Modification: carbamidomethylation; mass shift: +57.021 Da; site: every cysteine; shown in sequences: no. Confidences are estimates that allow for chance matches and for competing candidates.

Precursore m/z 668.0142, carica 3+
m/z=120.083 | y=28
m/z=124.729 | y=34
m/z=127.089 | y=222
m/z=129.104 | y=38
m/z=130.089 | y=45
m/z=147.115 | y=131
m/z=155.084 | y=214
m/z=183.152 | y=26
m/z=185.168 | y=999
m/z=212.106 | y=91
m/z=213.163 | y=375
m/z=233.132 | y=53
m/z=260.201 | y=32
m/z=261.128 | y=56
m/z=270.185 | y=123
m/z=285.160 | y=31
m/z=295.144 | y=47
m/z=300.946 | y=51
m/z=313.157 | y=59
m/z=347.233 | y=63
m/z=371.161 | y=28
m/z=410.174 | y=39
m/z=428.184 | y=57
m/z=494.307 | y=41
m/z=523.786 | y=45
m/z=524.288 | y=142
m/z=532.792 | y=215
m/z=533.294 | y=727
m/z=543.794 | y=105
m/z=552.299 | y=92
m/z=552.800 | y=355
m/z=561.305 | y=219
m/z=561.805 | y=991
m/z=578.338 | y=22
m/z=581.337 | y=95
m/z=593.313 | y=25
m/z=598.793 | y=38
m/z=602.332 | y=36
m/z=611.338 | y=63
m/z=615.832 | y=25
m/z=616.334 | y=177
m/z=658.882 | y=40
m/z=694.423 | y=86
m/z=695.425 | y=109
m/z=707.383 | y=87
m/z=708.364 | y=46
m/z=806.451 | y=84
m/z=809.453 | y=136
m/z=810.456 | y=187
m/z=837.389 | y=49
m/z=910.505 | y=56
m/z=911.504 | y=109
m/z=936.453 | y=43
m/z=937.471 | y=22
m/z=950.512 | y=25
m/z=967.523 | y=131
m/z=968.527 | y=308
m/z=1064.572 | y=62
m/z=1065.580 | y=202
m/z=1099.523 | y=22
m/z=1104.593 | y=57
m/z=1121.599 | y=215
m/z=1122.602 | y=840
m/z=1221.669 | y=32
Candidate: HLDVIEVPYVEDATM[+15.9949]VR [90%]
Calculated monoisotopic mass: 2000.9877 Da
Mass error: +16.5 ppm
Intensity explained: 5%
Bond coverage: 8 of 16
Precursor neutral mass: 2001.021 Da
Order taken from the database: H1-V4, E11-D12, A13-R17
Fragment assignments: {"b4++": 233.132, "b5": 578.338, "y5": 593.313, "y10++": 598.793, "b6": 707.383, "b7": 806.451, "y7": 837.389, "y8": 936.453, "y9": 1099.523}
Probably mixed in: LVGPGTDLSFSIK, 2+, precursor 667.38. Ions: y1 147.115, b2 213.163, y2 260.201, b3 270.185, y3 347.233, y4 494.307, y5 581.337, y6 694.423, y7 809.453, y8 910.505, y9 967.523, y10 1064.572, y11 1121.599

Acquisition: Sample conditions: material: bacterial cells; medium: meat simulation medium; time: exponential growth phase. Protease for the digest: trypsin. Fragment spectra were generated by HCD and measured on Q Exactive HF-X.